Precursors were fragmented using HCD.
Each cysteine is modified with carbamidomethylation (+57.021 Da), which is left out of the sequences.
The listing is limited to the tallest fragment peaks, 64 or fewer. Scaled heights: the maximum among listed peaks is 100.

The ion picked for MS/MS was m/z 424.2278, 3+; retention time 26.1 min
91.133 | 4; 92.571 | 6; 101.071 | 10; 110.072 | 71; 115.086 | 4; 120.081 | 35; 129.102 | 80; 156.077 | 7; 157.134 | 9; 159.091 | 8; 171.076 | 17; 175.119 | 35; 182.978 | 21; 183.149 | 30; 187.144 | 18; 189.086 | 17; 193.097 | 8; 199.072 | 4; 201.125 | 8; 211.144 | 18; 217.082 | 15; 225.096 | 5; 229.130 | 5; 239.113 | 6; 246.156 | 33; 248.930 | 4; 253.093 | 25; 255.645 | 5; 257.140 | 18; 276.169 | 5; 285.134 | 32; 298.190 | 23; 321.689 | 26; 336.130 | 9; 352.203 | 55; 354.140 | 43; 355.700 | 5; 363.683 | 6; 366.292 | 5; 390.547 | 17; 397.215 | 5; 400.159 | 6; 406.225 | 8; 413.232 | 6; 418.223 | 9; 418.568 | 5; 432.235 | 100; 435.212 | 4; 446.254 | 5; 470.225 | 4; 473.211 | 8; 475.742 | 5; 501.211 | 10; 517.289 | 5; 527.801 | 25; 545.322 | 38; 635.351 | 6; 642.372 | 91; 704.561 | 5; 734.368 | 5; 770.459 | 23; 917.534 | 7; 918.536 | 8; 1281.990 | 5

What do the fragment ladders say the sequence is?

The precursor, m/z 424.2278 with charge state 3+, has neutral mass 1269.662 Da.

From the C-terminus, the y series, with water plus one proton (19.018) as its origin:
y1 175.119: +156.101 = R
y2 246.156: +71.037 = A
y3 432.235: +186.079 = W
y4 545.322: +113.087 = L/I
y5 642.372: +97.050 = P
y6 770.459: +128.087 = K
y7 917.534: +147.075 = F
What is left from the last y ion to MH+: 353.13 = residues left unassigned

In the b series, reading runs from the N-terminus and begins at a proton (1.007):
b2 217.082: +216.075 = a gap that could be D + T, or E + S
b3 354.140: +137.058 = H
b4 501.211: +147.071 = F

From these steps alone: [216.075]HFKPLWAR. Leu and Ile weigh the same, so both are written L.

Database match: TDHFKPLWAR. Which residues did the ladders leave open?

216.075: TD, 216.075 by calculation
Peptide mass: 1269.662 Da (calculated).

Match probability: 0.99
Matched peaks:
175.119: y1
246.156: y2
432.235: y3
545.322: y4
642.372: y5
321.689: y5++
770.459: y6
917.534: y7
527.801: y8++
352.203: y8+++
390.547: y9+++
217.082: b2
354.140: b3
501.211: b4
363.683: b6++
229.130: y2-NH3
199.072: b2-H2O
336.130: b3-H2O
189.086: a2
473.211: a4
418.223: precursor-H2O+++
183.149: int PL-CO
211.144: int PL
225.096: int DH-CO
253.093: int DH
257.140: int HF-CO
276.169: int FK
285.134: int HF
400.159: int DHF
413.232: int HFK
110.072: immonium H
120.081: immonium F
159.091: immonium W
918.536: y7 isotope